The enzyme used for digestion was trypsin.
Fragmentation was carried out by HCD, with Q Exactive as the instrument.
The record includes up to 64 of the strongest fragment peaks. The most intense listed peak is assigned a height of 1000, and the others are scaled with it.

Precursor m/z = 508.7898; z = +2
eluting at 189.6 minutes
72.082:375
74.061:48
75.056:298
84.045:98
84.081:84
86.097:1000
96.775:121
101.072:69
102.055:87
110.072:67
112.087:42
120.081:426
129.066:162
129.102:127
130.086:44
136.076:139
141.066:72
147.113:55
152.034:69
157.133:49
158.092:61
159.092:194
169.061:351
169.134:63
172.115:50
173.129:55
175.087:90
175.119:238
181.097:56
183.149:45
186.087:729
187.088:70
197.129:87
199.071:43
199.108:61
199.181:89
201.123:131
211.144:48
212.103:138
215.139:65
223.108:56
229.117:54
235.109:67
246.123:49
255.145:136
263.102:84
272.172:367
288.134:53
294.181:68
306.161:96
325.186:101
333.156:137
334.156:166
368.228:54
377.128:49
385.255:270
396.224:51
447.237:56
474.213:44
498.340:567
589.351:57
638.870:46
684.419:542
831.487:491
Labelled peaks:
| m/z | ion |
|---|---|
| 175.119 | y_1 |
| 272.172 | y_2 |
| 385.255 | y_3 |
| 498.340 | y_4 |
| 684.419 | y_5 |
| 831.487 | y_6 |
| 186.087 | b_2 |
| 333.156 | b_3 |
| 255.145 | y_2-NH3 |
| 368.228 | y_3-NH3 |
| 169.061 | b_2-NH3 |
| 158.092 | a_2 |
| 183.149 | internal-IP-CO |
| 211.144 | internal-IP |
| 306.161 | internal-FW-CO |
| 334.156 | internal-FW |
| 447.237 | internal-FWL |
| 84.045 | imm(Q-NH3) |
| 86.097 | imm(L/I) |
| 101.072 | imm(Q) |
| 112.087 | imm(R-NH3) |
| 120.081 | imm(F) |
| 159.092 | imm(W) |
What it could be:
- GQFWLIPR | 99%
Mods: none; Molecular formula: C50H73N13O10; Error: +4.6 ppm; Matched intensity: 63%; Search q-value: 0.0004; Order taken from the database: G1-Q2